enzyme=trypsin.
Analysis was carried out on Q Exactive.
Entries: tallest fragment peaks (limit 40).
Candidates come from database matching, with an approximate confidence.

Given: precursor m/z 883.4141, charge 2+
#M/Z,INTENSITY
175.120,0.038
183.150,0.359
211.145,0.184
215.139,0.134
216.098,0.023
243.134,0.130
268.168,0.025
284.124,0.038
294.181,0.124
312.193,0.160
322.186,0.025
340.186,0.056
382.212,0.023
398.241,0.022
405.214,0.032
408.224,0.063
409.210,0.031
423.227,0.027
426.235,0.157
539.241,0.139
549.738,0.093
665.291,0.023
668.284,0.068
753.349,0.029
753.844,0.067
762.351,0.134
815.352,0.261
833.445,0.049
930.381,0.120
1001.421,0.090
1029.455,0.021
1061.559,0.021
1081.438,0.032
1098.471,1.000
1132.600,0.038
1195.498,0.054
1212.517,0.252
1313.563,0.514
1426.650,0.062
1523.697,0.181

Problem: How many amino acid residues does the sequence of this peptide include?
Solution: Residues: 15.

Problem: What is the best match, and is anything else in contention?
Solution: IEPITNPADFEGC[Carbamidomethyl]FR [99%]

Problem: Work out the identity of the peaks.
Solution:
y1	175.120
PI-28 internal	183.150
PI internal	211.145
a2	215.139
TN internal	216.098
b2	243.134
PAD internal	284.124
a3	312.193
y2	322.186
b3	340.186
PITN internal	426.235
y4	539.241
y9^2+	549.738
y5	668.284
y13-18^2+	753.349
y13-17^2+	753.844
y13^2+	762.351
y6	815.352
y7	930.381
y8	1001.421
y9-17	1081.438
y9	1098.471
y10	1212.517
y11	1313.563
y12	1426.650
y13	1523.697

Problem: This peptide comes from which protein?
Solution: N-acetyltransferase domain-containing protein (FUG_LOCUS806, A0A2H3FPF0, Gibberella zeae), residues 9 to 23.